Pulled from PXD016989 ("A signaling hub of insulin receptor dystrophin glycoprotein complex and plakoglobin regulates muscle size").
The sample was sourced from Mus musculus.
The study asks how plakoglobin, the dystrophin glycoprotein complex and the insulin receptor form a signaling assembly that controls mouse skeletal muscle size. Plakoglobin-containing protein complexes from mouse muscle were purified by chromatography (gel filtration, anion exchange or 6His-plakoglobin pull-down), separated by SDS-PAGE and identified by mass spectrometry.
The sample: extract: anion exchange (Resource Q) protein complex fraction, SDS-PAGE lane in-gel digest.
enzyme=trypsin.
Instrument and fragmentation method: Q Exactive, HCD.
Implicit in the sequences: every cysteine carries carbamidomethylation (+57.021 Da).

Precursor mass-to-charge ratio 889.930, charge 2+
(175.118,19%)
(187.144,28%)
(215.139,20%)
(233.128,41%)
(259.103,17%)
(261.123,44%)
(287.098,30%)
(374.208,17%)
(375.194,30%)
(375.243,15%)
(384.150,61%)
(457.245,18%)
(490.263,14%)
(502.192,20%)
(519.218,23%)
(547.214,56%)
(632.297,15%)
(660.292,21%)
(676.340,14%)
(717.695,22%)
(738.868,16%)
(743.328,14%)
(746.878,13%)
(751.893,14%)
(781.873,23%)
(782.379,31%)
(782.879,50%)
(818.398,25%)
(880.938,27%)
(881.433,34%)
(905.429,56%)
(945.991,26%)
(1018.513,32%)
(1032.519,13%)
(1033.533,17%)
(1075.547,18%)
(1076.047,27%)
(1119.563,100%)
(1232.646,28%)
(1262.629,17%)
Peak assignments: 187.144 -> internal IT-CO, 215.139 -> internal IT, 233.128 -> internal PY-CO, 259.103 -> a3, 261.123 -> internal PY, 287.098 -> b3, 374.208 -> internal PYI, 375.194 -> y3, 384.150 -> b4, 519.218 -> a5, 547.214 -> b5, 632.297 -> a6, 660.292 -> b6, 743.328 -> b7-H2O, 746.878 -> y13 2+, 818.398 -> y7, 905.429 -> y8, 1018.513 -> y9, 1119.563 -> y10, 1232.646 -> y11
Potential peptides:
  [Formyl]-SGNPYITLSSQDINNK, 0.85
PTMs: formylation on the N-terminus
Elemental formula: C75H119N21O29
Theoretical neutral mass: 1777.8483 Da
Explained intensity: 61%
Bond coverage: 8 of 15
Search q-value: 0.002
From protein: Alpha-actinin-3 (Actn3, O88990)
Position in protein: 601-616
Organism: Mus musculus
Stretches of unproven order: S1-N3, S10-I13, N14-K16